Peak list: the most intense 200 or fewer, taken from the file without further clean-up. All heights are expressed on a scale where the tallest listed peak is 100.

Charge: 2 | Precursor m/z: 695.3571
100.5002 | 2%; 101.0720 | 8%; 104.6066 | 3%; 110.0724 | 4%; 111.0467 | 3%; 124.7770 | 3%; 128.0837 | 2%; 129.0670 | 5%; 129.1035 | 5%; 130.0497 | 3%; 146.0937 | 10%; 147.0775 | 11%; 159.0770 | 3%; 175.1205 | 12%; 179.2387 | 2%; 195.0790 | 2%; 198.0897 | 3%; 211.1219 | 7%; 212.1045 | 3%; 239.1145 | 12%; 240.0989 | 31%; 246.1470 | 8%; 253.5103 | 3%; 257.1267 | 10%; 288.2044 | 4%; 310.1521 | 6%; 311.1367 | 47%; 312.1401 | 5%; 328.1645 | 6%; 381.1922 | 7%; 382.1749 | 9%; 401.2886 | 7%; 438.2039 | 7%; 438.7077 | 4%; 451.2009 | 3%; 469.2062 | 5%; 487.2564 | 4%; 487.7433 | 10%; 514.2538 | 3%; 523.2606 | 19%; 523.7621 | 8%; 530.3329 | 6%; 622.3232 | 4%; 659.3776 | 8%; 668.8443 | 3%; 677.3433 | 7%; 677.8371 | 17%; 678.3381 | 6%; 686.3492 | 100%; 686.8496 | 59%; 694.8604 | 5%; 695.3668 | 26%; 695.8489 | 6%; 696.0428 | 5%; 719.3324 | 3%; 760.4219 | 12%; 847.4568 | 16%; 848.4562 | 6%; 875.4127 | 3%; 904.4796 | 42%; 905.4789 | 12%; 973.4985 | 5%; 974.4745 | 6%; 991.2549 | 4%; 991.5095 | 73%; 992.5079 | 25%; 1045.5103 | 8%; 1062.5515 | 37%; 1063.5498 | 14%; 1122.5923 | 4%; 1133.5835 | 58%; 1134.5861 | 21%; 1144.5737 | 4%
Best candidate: QQAASGSTEELLR (prob. 0.99)
Mods: none
Elemental formula: C56H96N18O23
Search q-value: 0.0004
Neutral mass: 1388.700 Da
Matched peaks: 101.0720 [a1]; 159.0770 [internal AS]; 175.1205 [y1]; 239.1145 [b2-H2O]; 240.0989 [b2-NH3]; 257.1267 [b2]; 288.2044 [y2]; 310.1521 [b3-H2O]; 311.1367 [b3-NH3]; 312.1401 [b3-NH3 13C]; 328.1645 [b3]; 381.1922 [b4-H2O]; 382.1749 [b4-NH3]; 401.2886 [y3]; 469.2062 [b5-NH3]; 487.2564 [y9-H2O++]; 487.7433 [y9-NH3++]; 523.2606 [y10-NH3++]; 523.7621 [y10-NH3++ 13C]; 530.3329 [y4]; 622.3232 [y12-H2O++]; 659.3776 [y5]; 686.3492 [precursor-H2O++]; 686.8496 [precursor-H2O++ 13C]; 760.4219 [y6]; 847.4568 [y7]; 848.4562 [y7 13C]; 904.4796 [y8]; 905.4789 [y8 13C]; 973.4985 [y9-H2O]; 974.4745 [y9-NH3]; 991.5095 [y9]; 992.5079 [y9 13C]; 1045.5103 [y10-NH3]; 1062.5515 [y10]; 1063.5498 [y10 13C]; 1133.5835 [y11]; 1134.5861 [y11 13C]

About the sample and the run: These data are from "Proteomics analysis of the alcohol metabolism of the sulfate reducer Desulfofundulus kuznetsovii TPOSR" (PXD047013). Derived from Desulfofundulus sp. TPOSR. The sample: strain: TPOSR (DSM 110707); genome: GCF_011393055.1; material: cells; treatment: methanol (20 mM) as electron donor; time: mid-exponential phase. Protease used: trypsin. Note that the data were acquired on Orbitrap Exploris 480 with HCD fragmentation.